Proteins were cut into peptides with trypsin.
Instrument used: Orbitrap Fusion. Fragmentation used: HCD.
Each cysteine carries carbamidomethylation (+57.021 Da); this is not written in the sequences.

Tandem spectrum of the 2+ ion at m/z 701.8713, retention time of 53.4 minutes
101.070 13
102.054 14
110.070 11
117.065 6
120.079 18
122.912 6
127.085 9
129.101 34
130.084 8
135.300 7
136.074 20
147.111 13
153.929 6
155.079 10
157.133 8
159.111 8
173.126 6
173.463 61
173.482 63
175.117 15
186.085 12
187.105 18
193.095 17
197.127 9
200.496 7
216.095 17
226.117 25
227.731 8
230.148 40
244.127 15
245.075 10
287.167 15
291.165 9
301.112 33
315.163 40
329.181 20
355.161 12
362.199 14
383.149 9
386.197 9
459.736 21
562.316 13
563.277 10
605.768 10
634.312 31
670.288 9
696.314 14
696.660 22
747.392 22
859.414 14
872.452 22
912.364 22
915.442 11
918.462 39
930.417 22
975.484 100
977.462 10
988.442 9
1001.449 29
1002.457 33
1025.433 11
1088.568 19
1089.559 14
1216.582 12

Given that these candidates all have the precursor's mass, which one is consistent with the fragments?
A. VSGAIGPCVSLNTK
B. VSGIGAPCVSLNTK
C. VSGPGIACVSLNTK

(A)
b and y ions matched to peaks: 10 for A, 7 for B and 5 for C.

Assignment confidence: 99%
Assignments:
147.111  y1
362.199  y3
562.316  y5
918.462  y8
459.736  y8²⁺
975.484  y9
1088.568  y10
187.105  b2
244.127  b3
315.163  b4
129.101  y1-H2O
130.084  y1-NH3
230.148  y2-H2O
226.117  b3-H2O
159.111  a2
287.167  a4
216.095  internal SGA
329.181  internal LNT
Likely interfering peptide: QAEAERDELADELASNASGK/3 at m/z 702.00, with y3 291.165, y6 563.277, y7 634.312, y8 747.392